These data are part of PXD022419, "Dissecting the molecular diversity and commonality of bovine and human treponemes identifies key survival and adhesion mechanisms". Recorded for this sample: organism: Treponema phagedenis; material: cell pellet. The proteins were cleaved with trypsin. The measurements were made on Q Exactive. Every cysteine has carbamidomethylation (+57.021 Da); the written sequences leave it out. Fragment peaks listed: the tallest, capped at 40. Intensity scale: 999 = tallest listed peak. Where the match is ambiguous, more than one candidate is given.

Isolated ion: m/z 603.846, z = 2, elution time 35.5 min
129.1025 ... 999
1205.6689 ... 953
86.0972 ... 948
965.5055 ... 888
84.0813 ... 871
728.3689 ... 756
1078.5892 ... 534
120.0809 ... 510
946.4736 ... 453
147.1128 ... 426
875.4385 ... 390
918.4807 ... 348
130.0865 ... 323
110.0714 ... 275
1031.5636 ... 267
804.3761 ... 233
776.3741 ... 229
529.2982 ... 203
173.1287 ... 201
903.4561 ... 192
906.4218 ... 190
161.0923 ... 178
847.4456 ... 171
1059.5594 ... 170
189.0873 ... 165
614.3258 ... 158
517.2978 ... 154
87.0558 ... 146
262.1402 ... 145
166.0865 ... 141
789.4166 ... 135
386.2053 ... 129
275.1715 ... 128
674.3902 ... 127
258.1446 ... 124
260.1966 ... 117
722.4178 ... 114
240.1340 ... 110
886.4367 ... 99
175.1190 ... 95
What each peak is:
175.1190  y1 +R
722.4178  y6
965.5055  y9 +GGE
1078.5892  y10 +L
84.0813  imm. K-NH3
86.0972  imm. L/I
Putative peptide: KLGGESYLIAR - 90%
Mods: none
Monoisotopic mass: 1205.6768 Da
Bond coverage: 4 of 10
Source protein: Uncharacterized protein (FUT82_13680, A0A0B7GT74)
Residues: 102-112
Neutral mass: 1205.677 Da
Residues whose order the peaks leave open: G3-E5, S6-A10